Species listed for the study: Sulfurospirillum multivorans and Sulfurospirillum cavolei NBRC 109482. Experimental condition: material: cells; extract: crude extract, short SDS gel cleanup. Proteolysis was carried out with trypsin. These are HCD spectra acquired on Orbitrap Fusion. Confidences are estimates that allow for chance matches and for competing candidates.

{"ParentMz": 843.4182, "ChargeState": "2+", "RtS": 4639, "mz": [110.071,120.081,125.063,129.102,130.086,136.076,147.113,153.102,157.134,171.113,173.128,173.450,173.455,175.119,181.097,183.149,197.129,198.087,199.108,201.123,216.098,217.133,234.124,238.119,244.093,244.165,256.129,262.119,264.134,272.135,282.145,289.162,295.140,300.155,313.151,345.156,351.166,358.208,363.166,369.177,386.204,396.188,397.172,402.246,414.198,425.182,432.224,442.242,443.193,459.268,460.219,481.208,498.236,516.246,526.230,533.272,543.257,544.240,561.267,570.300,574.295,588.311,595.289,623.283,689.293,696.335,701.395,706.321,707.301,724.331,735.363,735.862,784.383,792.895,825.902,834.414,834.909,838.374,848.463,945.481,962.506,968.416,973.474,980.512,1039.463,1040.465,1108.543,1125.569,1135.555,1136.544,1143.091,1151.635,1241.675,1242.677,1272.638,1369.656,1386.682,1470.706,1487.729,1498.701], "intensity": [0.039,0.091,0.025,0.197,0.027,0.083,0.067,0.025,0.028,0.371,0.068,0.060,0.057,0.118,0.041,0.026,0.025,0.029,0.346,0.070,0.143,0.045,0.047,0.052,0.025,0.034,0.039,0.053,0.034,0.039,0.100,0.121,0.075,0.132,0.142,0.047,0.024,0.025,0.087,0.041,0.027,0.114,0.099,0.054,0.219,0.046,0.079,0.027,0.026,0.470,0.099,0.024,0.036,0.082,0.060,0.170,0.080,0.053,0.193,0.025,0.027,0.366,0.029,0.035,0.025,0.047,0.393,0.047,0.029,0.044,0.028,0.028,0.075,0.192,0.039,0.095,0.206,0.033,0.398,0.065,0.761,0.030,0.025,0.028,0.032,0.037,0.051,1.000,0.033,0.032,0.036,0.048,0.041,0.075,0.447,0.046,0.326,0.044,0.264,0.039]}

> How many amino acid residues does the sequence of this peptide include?
14 residues in total.

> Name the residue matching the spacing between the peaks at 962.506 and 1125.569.
Between the peaks lies a gap of 163.063, matching tyrosine (Y), for which the residue mass is 163.063.

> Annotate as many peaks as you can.
120.08	Imm-F
136.08	Imm-Y
171.11	a2
175.12	y1
181.10	b2-H2O
198.09	internal-TN-H2O
199.11	b2
216.10	internal-TN
234.12	internal-NF-CO
262.12	internal-NF
272.14	y2-NH3
282.15	b3-H2O
289.16	y2
295.14	internal-PTN-H2O
300.16	b3
313.15	internal-PTN
345.16	internal-TNF-H2O
363.17	internal-TNF
386.20	a4
396.19	b4-H2O
397.17	b4-NH3
402.25	y3
414.20	b4
425.18	internal-NFY
442.24	y4-NH3
459.27	y4
460.22	internal-PTNF
526.23	internal-TNFY
533.27	a5
543.26	b5-H2O
544.24	b5-NH3
561.27	b5
570.30	y5-H2O
588.31	y5
623.28	internal-PTNFY
696.34	a6
701.40	y6
706.32	b6-H2O
707.30	b6-NH3
724.33	b6
735.36	y12-H2O²⁺
735.86	y12-NH3²⁺
784.38	y13-NH3²⁺
792.90	y13²⁺
834.41	parent-H2O²⁺
834.91	parent-NH3²⁺
838.37	b7
848.46	y7
945.48	y8-NH3
962.51	y8
968.42	b8-NH3
1108.54	y9-NH3
1125.57	y9
1272.64	y10
1369.66	y11-NH3
1386.68	y11
1470.71	y12-NH3
1487.73	y12

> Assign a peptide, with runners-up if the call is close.
TPTNFYNFLEGLNR, probability 0.99

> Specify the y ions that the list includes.
y1, y2, y3, y4, y5, y6, y7, y8, y9, y10, y11, y12 and y13.

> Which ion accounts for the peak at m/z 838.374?
At m/z 838.374: b7, corresponding to the first 7 residues (TPTNFYN), charge 1+.